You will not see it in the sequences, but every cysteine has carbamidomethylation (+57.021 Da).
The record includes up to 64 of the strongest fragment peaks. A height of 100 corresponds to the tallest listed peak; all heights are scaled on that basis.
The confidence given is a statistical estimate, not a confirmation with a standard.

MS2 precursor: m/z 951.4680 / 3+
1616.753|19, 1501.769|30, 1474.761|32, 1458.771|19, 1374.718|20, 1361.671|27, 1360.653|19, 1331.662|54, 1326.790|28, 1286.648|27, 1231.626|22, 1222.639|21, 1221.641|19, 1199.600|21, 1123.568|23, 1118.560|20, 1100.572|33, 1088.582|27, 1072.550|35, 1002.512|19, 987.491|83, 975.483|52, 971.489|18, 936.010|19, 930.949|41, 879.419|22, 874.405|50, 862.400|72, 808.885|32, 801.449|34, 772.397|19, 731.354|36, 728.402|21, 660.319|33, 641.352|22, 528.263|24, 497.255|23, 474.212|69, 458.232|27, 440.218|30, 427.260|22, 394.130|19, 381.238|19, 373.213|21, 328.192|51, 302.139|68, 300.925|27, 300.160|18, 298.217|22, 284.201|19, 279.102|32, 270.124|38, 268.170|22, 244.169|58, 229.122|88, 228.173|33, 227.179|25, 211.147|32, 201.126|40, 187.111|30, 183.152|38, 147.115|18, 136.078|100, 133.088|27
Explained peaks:
imm(Y)	136.078
y1+	147.115
a2+	201.126
b2+	229.122
y2+	244.169
int GLL	284.201
int GEL	300.160
int TTGL	373.213
int DYD	394.130
y4+	528.263
y5+	641.352
y6+	772.397
y14++	808.885
y15++	874.405
b8+	879.419
y16++	930.949
y8+	987.491
y19++	1072.550
y9+	1100.572
y11-CH4SO+	1222.639
y11+	1286.648
y14+	1616.753
Proposed peptide: LDYDTTGLLLMTNDGELSQMLM(ox)HPK
Assignment confidence: almost certain, 98%
PTMs: oxidation on M22
Chemical formula: C122H198N30O42S3
Precursor mass error: +13.3 ppm
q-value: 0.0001
Residues the ladder does not order: L1-D2, Y3-T6, G7-L8, T12-D14, G15-E16, S18-Q19, M22-H23
Probably mixed in: SVDVGINELIMAYNLHN [z=2] - b2+ 187.111, y2+ 270.124, b3+ 302.139, b5+ 458.232, y4+ 497.255, y5+ 660.319, y6+ 731.354, y7+ 862.400, y8+ 975.483, y11+ 1331.662, y13+ 1501.769

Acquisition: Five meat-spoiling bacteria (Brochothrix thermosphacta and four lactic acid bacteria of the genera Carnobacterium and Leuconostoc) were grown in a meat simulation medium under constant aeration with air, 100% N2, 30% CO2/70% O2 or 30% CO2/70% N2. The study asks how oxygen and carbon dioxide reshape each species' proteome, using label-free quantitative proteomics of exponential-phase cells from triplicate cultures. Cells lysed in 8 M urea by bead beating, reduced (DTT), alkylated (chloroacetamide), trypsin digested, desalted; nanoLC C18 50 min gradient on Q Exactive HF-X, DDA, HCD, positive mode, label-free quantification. Experimental condition: material: bacterial cells; medium: meat simulation medium; time: exponential growth phase. Protease used: trypsin. Mass spectrometer: Q Exactive HF-X. Fragmentation method: HCD.